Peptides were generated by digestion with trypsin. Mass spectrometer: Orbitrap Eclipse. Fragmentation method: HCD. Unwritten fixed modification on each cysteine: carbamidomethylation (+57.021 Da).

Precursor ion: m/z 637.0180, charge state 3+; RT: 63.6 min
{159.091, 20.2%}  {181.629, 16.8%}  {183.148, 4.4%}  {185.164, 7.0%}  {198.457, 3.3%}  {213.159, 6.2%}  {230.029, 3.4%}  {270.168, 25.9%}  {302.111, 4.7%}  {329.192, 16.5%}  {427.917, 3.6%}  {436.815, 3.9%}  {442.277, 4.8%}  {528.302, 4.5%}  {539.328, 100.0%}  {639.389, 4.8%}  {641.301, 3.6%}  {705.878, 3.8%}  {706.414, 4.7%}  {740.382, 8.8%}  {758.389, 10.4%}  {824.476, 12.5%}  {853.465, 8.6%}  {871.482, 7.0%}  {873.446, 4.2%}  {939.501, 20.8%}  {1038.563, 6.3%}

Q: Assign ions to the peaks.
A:
y3 +GPR: 329.192
y4 +I: 442.277
y5 +P: 539.328
y5 2+: 270.168
y7 +WV: 824.476
y8 +D: 939.501
y9 +V: 1038.563
b2 +VI: 213.159
b5 +DSL: 528.302
b7 +ET: 758.389
b8 +L: 871.482
b7-H2O: 740.382
b8-H2O: 853.465
a2: 185.164
internal DW: 302.111
imm. W: 159.091

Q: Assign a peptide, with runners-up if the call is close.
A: VIDSLETLVDWVPIGPR, probability 0.99

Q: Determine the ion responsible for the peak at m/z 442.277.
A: m/z 442.277 corresponds to y4, i.e. the last 4 residues (IGPR), charge 1+.

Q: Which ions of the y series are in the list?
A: y3, y4, y5, y7, y8 and y9.

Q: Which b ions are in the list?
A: b2, b5, b7 and b8.

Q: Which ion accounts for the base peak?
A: The m/z 539.328 peak is y5, meaning the last 5 residues (PIGPR), charge 1+.